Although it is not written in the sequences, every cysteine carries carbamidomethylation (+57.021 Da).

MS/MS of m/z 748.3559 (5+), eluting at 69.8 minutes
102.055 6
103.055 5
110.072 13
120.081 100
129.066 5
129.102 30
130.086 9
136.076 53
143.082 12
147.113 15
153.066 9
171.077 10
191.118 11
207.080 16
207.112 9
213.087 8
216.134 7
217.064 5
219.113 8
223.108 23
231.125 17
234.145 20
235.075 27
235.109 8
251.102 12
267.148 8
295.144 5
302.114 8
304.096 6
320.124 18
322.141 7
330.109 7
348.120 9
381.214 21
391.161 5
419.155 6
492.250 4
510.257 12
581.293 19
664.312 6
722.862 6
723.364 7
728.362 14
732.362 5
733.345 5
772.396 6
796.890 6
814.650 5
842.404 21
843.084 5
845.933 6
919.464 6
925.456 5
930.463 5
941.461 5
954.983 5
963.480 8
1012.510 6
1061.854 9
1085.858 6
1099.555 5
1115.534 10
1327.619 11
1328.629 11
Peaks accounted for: 147.113 [y(1)]; 234.145 [y(2)]; 381.214 [y(3)]; 510.257 [y(4)]; 581.293 [y(5)]; 728.362 [y(6)]; 842.404 [y(7)]; 1115.534 [y(10)]; 1327.619 [y(12)]; 664.312 [y(12)++]; 796.890 [y(14)++]; 963.480 [y(24)+++]; 235.075 [b(2)]; 129.102 [y(1)-H2O]; 130.086 [y(1)-NH3]; 216.134 [y(2)-H2O]; 492.250 [y(4)-H2O]; 171.077 [b(2)-CH4SO]; 217.064 [b(2)-H2O]; 304.096 [b(3)-H2O]; 207.080 [a(2)]; 191.118 [internal AF-CO]; 207.112 [internal YA-CO]; 213.087 [internal PD]; 219.113 [internal AF]; 223.108 [internal SY-CO]; 235.109 [internal YA]; 251.102 [internal SY]; 267.148 [internal FF-CO]; 295.144 [internal FF]; 322.141 [internal SYA]; 102.055 [imm(E)]; 110.072 [imm(H)]; 120.081 [imm(F)]; 136.076 [imm(Y)]; 1328.629 [y(12) isotope]
First choice: M[Oxidation]SSYAFFVQTCREEHKKKHPDSSVNFAEFSK (firm)
Modifications: oxidation on M1
Theoretical neutral mass: 3736.7403 Da
Share of listed intensity explained: 74%
Bonds covered: 12 of 30
Source protein: High mobility group protein B2 (HMGB2, P26583)
Species: Homo sapiens
Observed mass: 3736.743 Da
Residues the ladder does not order: M1-S2, S3-F7, V8-K17, K18-H19, P20-D21, S22-V24

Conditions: Sample species: Homo sapiens. Conditions of this sample: material: peripheral blood mononuclear cells; treatment: inflammatory stimulation; extract: nuclear proteins; method: Q Exactive LC-MS/MS. Digested with trypsin. Fragmentation method: HCD.